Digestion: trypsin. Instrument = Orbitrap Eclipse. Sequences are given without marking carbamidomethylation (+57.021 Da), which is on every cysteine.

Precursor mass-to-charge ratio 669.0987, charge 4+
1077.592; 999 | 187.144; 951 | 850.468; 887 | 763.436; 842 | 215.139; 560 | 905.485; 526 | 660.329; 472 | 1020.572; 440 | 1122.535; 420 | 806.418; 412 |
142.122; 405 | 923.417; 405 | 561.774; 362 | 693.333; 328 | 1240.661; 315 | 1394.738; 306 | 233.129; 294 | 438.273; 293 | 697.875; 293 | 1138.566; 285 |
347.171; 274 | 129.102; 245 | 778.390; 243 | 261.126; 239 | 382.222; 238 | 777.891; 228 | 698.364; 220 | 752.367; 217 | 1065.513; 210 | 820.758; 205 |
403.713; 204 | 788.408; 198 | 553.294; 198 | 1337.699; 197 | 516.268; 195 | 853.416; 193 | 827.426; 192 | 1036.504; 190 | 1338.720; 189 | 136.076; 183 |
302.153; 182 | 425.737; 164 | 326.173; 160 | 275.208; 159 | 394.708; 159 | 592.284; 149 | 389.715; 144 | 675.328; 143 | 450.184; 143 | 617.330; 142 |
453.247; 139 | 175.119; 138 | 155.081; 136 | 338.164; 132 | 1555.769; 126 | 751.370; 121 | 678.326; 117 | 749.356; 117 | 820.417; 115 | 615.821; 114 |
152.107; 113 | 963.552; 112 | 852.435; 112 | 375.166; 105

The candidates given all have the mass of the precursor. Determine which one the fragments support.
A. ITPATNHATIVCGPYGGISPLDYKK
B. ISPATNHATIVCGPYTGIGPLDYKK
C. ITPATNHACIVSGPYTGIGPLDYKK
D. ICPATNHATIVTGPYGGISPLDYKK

Best fit: A

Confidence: 98%
Identified fragments: 275.208 y2; 438.273 y3; 553.294 y4; 763.436 y6; 382.222 y6^2; 850.468 y7; 425.737 y7^2; 963.552 y8; 1020.572 y9; 1077.592 y10; 1240.661 y11; 1337.699 y12; 1394.738 y13; 697.875 y13^2; 777.891 y14^2; 827.426 y15^2; 820.417 y23^3; 215.139 b2; 806.418 b8; 403.713 b8^2; 129.102 y1-18; 788.408 b8-18; 394.708 b8-18^2; 660.329 b13-17^2; 187.144 a2; 155.081 internal GP; 233.129 internal PY-28; 261.126 internal PY; 326.173 internal PLD; 375.166 internal GPYG; 592.284 internal PATNHA; 617.330 internal PLDYK; 136.076 imm. Y; 778.390 y14^2 13C; 820.758 y23^3 13C